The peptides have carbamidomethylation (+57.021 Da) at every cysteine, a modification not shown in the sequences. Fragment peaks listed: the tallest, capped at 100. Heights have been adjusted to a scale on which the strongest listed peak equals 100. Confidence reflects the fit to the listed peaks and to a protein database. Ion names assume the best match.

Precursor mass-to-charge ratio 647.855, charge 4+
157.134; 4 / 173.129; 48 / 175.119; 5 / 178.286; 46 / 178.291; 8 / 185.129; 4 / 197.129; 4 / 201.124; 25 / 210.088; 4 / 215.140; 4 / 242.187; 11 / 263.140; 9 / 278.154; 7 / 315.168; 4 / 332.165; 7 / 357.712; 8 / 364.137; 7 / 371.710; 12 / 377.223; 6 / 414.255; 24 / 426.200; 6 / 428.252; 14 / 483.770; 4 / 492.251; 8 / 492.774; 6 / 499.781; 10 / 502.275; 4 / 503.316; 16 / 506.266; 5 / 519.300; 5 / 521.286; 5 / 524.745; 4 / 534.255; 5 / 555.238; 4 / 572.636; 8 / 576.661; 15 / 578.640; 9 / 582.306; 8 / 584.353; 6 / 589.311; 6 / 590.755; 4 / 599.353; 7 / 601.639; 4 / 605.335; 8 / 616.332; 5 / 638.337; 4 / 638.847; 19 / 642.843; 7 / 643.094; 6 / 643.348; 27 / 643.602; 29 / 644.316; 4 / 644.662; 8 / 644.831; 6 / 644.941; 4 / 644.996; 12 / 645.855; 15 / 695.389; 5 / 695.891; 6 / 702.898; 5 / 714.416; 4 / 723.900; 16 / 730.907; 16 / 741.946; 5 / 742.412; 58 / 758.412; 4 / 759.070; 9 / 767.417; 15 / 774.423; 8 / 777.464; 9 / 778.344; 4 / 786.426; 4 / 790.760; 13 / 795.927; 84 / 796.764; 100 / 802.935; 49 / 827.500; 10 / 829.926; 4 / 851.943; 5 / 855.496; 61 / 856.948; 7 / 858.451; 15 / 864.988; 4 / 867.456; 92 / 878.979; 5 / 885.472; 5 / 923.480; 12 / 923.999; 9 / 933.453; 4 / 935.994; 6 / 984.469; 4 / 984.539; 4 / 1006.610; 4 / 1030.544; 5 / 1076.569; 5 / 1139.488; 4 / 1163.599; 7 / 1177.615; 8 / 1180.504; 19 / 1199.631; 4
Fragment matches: none made
Peptide candidates: unassigned
Observed mass: 2587.391 Da

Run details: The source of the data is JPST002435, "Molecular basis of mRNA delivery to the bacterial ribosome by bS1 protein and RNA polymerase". The origin of the sample is Escherichia coli. Experimental condition: fraction: peptide SEC fraction 7. The proteins had been digested by trypsin. For these measurements the instrument was Orbitrap Fusion Lumos and fragmentation was done by HCD.